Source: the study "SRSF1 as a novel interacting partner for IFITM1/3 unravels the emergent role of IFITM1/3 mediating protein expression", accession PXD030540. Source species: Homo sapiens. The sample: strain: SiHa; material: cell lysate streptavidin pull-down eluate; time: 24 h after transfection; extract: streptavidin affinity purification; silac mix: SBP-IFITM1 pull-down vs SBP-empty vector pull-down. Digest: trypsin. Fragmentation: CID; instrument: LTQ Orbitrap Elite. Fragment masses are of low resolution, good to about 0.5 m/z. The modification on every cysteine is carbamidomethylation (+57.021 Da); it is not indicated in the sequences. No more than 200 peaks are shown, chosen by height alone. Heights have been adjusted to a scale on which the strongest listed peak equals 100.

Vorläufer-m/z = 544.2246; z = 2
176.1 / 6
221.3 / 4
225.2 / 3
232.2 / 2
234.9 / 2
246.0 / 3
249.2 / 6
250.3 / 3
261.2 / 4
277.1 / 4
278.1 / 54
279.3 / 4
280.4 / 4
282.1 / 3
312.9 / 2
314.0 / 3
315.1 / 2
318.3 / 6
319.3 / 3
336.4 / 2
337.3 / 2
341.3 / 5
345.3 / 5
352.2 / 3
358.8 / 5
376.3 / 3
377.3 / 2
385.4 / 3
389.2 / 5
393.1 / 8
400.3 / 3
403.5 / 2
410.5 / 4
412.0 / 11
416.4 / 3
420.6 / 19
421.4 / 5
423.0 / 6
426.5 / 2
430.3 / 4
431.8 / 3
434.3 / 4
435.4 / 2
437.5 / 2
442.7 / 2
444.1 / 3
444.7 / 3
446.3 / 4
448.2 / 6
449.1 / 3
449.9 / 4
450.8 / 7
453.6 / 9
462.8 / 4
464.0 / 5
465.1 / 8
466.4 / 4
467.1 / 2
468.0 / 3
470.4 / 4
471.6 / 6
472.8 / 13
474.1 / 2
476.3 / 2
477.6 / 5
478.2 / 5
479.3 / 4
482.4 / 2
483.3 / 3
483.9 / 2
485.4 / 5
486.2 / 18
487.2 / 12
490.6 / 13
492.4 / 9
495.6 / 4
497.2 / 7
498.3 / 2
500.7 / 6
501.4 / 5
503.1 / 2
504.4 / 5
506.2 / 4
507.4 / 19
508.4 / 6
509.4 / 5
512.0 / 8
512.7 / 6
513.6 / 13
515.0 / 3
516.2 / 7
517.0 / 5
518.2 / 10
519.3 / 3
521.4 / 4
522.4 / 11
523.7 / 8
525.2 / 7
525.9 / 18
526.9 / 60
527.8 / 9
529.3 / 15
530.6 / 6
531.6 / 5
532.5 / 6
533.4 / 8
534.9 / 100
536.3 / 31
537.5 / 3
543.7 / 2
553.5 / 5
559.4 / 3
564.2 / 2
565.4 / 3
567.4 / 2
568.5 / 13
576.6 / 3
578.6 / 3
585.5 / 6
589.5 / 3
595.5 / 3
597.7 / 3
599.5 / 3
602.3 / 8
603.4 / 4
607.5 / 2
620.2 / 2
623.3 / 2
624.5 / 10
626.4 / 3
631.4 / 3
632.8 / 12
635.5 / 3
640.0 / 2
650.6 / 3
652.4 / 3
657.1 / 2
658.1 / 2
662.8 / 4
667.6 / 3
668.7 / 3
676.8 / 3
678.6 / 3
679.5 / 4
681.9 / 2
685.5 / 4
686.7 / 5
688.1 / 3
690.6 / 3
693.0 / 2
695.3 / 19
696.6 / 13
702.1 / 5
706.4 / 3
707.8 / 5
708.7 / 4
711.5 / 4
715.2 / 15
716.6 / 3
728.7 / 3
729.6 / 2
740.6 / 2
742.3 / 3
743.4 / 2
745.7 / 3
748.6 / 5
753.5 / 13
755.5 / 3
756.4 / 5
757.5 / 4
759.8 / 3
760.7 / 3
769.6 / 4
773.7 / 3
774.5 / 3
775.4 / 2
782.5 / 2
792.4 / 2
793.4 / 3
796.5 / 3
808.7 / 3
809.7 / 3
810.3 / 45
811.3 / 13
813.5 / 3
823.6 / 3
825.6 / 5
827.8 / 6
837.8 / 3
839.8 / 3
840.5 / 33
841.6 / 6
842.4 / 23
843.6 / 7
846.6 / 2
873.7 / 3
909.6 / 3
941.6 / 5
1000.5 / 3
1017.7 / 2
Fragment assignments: 278.1 y2+ +PR(+6), 624.5 y5+ +ACD, 842.4 y7+ +M(ox)A, 810.3 b7+, 518.2 b5-NH3+, 695.3 y6+ or b6+, 534.9 precursor-H2O++, 519.3 b5-NH3+ iso1, 811.3 b7+ iso1
Rank 1: NMM(ox)AACDPR(+6)
Estimated probability: 99%
Could also be: nothing close
PTMs: oxidation on M3 and a heavy SILAC label on R9; Chemical formula: C34[13C]6H68N14O15S3; Monoisotopic mass: 1086.4352 Da; Matched intensity: 21%; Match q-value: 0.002